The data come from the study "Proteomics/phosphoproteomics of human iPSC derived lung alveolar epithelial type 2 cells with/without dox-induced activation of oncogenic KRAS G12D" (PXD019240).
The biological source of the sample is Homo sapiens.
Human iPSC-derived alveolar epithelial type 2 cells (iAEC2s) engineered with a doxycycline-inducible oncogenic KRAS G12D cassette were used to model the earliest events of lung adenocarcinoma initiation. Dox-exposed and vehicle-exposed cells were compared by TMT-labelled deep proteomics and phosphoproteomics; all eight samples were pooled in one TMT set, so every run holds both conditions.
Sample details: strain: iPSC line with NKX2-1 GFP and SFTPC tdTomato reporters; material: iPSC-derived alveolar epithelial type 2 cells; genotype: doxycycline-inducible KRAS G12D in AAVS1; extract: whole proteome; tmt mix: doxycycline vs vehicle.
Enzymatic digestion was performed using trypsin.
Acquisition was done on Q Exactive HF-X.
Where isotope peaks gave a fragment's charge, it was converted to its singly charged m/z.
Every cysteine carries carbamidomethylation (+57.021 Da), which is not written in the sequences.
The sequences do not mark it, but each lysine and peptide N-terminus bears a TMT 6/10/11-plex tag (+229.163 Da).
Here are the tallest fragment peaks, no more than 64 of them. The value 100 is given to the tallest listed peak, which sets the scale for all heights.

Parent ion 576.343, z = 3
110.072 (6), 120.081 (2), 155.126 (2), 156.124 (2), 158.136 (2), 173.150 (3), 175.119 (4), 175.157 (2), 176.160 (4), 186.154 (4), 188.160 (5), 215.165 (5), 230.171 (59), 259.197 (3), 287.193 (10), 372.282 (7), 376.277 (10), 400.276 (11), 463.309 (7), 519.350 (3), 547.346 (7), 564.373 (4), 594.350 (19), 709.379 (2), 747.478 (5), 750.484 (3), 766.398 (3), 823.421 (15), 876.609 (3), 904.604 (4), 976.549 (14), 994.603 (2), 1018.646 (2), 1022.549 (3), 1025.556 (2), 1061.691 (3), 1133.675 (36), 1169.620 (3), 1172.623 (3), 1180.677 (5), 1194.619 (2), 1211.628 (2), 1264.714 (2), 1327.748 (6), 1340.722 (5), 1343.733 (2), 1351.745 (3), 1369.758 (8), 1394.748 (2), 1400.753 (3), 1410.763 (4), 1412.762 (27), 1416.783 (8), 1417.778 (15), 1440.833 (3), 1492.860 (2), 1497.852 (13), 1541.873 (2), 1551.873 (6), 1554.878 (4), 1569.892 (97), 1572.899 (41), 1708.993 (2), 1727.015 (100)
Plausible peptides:
1) GLFKGGDMSK: almost certain
PTMs: only the fixed ones
Molecular formula: C69[13C]12H134N15[15N]3O20S
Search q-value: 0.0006
Stretches of unproven order: none
Peaks accounted for: [(120.08, "Imm-F"), (230.17, "cleaved tag"), (259.20, "a(1)"), (287.19, "b(1)"), (372.28, "a(2)"), (376.28, "y(1)"), (400.28, "b(2)"), (463.31, "y(2)"), (519.35, "a(3)"), (547.35, "b(3)"), (594.35, "y(3)"), (709.38, "y(4)"), (766.40, "y(5)"), (823.42, "y(6)"), (876.61, "a(4)"), (904.60, "b(4)"), (1018.65, "b(6)"), (1133.68, "b(7)"), (1180.68, "y(7)"), (1264.71, "b(8)"), (1327.75, "y(8)"), (1351.75, "b(9)"), (1440.83, "y(9)"), (1727.02, "p")]